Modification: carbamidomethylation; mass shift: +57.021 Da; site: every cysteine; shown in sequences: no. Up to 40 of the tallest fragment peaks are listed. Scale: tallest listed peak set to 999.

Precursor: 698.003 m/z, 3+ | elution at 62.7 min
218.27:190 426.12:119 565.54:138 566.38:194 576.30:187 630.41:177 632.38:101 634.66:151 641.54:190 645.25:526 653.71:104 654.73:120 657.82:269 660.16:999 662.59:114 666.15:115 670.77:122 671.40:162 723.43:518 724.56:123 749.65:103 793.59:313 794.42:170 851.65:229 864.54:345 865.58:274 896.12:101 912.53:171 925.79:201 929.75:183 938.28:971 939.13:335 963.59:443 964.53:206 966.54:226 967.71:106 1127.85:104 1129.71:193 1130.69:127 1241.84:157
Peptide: DRGETAYAVYDKFSVGDAK (prob. 99%)
PTMs: none | Molecular formula: C92H138N24O32 | Calculated monoisotopic mass: 2090.9909 Da | Observed mass: 2090.987 Da
Peak identities: 218.27 y(2), 565.54 y(10)^2+, 576.30 y(6), 630.41 b(6), 641.54 y(12)-H2O^2+, 723.43 y(7), 724.56 y(7) isotope, 793.59 b(7), 794.42 b(7) isotope, 851.65 y(8), 864.54 b(8), 938.28 b(17)^2+, 963.59 b(9), 964.53 b(9) isotope, 966.54 y(9), 967.71 y(9) isotope, 1129.71 y(10), 1130.69 y(10) isotope, 1241.84 b(11)

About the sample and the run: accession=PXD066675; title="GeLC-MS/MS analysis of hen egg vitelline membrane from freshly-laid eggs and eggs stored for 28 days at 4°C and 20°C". The biological source of the sample is Gallus gallus. Sample conditions: strain: Lohmann Tradition laying hens; material: egg vitelline membrane; time: 28 days storage; treatment: storage at 4 °C. Enzymatic digestion was performed using trypsin. The instrument in this experiment was LTQ Orbitrap Velos. Fragment tolerance: 0.5 m/z.